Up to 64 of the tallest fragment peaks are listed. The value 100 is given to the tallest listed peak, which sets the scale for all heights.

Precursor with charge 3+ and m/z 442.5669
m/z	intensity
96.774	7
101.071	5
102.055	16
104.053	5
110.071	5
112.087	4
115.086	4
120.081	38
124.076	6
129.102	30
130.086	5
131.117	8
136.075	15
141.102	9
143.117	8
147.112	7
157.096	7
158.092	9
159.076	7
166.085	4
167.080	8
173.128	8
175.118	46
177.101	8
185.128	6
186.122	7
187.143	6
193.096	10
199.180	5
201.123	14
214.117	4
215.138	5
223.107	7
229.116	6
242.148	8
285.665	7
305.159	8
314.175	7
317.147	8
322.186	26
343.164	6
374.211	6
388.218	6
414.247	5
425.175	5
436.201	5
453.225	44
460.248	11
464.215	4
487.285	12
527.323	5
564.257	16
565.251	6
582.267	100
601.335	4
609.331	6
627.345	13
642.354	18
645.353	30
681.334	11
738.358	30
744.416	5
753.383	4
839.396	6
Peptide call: [Carbamidomethyl]-KTTVTGVEMFR (prob. 55%) or K[Carbamidomethyl]TTVTGVEMFR (prob. 30%) or something else (prob. 15%)
Same sequence; the site is what is uncertain.
Observed mass: 1324.679 Da
Peaks accounted for for the leading candidate: {"102.055": "imm(E)", "104.053": "imm(M)", "112.087": "imm(R-NH3)", "120.081": "imm(F)", "129.102": "internal GV-CO", "157.096": "internal GV", "158.092": "y1-NH3", "159.076": "internal TG", "173.128": "internal TV-CO", "175.118": "y1", "186.122": "b1", "201.123": "internal TV", "229.116": "internal VE", "285.665": "b5-H2O(2+)", "305.159": "y2-NH3", "314.175": "b6-H2O(2+)", "322.186": "y2", "388.218": "b3", "436.201": "y3-NH3", "453.225": "y3", "487.285": "b4", "564.257": "y4-H2O", "582.267": "y4", "627.345": "b6-H2O", "645.353": "b6", "681.334": "y5", "738.358": "y6", "744.416": "b7", "839.396": "y7"}

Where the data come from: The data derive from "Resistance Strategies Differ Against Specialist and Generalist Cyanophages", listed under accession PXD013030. The sample: organism: Synechococcus; treatment: cyanophage infection. The peptides come from proteins digested with trypsin. The instrument was Q Exactive, and the fragmentation method was HCD.